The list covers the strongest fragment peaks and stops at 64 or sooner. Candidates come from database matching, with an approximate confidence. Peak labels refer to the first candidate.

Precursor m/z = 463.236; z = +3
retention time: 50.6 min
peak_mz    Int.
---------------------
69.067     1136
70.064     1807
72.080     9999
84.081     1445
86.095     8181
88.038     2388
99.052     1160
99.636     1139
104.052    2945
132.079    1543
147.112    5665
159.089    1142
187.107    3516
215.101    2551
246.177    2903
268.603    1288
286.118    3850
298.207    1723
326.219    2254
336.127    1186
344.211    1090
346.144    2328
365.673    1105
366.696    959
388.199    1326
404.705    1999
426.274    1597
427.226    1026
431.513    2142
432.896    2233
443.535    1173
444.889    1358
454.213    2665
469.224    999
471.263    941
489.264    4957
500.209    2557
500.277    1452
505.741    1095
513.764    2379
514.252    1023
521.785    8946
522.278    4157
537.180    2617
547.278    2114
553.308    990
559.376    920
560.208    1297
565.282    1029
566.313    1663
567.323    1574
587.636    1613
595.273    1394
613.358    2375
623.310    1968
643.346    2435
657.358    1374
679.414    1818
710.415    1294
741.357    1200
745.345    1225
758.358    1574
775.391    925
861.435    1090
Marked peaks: y1 +K = 147.112, y2 +V = 246.177, y4 +QD = 489.264, y6 +DK[Carbamyl] = 775.391, y6++ = 388.199, y9++ +PGL = 521.785, b2 +VD = 215.101, b3 +M = 346.144, b5 +PG = 500.209, b9++ = 514.252, y4-H2O = 471.263, y5-NH3 = 643.346, y6-NH3 = 758.358, b9-NH3++ = 505.741, a2 = 187.107, internal MPG = 286.118, Imm-P = 70.064, Imm-V = 72.080, Imm-K-NH3 = 84.081, Imm-L/I = 86.095, Imm-D = 88.038, Imm-M = 104.052
Ranked matches:
* VDMPGLDK[Carbamyl]QDVK - 90%
Modifications: carbamylation on K8
Formula: C58H98N16O21S
Intensity explained: 52%
Cleavages seen: 8 of 11
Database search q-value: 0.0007
Protein: SHSP domain-containing protein (L484_001270, W9T1J8)
Residues: 133-144
Precursor neutral mass: 1386.686 Da
Stretches of unproven order: V1-D2, P4-G5, D7-K8

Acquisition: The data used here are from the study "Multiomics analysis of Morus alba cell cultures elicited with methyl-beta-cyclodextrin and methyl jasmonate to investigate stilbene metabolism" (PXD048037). The sample was sourced from Morus alba. The sample: material: suspension culture cells; extract: total protein, phenol extraction, tryptic digest. The protein sample was treated with trypsin for digestion. Acquisition details: instrument 6550 iFunnel Q-TOF LC/MS, fragmentation CID.